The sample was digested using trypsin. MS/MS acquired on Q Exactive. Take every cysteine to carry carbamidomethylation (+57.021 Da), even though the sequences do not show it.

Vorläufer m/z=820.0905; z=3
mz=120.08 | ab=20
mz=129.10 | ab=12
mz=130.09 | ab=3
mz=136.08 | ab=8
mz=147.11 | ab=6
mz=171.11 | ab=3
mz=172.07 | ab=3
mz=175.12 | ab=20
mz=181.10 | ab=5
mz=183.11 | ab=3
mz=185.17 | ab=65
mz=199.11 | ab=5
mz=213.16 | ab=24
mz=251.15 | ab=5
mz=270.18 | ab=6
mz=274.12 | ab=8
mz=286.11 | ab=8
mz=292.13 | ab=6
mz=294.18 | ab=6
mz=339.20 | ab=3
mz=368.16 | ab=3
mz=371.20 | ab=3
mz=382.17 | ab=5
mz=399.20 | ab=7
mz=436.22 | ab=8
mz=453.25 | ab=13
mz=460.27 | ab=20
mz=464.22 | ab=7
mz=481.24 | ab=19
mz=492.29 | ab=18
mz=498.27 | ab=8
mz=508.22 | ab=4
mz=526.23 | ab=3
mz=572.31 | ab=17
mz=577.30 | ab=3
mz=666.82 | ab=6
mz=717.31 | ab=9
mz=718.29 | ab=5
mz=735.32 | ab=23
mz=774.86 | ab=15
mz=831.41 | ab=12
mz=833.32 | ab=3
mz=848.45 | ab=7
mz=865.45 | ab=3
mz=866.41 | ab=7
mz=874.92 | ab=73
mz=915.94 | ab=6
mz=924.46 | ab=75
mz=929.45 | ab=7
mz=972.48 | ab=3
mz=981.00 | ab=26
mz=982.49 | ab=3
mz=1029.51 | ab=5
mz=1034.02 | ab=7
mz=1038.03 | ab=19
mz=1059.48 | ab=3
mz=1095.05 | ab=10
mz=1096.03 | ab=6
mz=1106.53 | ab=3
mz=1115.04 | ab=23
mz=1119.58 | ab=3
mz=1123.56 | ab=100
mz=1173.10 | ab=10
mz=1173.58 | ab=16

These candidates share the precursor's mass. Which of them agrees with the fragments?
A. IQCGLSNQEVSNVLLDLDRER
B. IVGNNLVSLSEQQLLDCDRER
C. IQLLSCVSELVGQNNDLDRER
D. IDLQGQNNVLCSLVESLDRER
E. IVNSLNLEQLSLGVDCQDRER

The answer is IVGNNLVSLSEQQLLDCDRER, option B.

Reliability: confident
Interpreted peaks: 1123.56: y19²⁺, 924.46: y15²⁺, 874.92: y14²⁺, 185.17: a2, 981.00: y16²⁺, 213.16: b2, 735.32: y5, 1115.04: y19-NH3²⁺, 460.27: y3, 175.12: y1, 1038.03: y17²⁺, 481.24: b5-NH3, 774.86: y12²⁺, 831.41: y13²⁺, 1173.10: y20²⁺, 1095.05: y18²⁺, 717.31: y5-H2O, 286.11: internal-GNN, 498.27: b5, 866.41: y14-NH3²⁺, 399.20: internal-GNNL, 915.94: y15-NH3²⁺, 666.82: y10²⁺, 270.18: b3, 1029.51: y17-NH3²⁺, 718.29: y5-NH3, 368.16: y5²⁺, 172.07: internal-GN, 1059.48: y8-NH3, 833.32: y6-NH3, 972.48: y16-NH3²⁺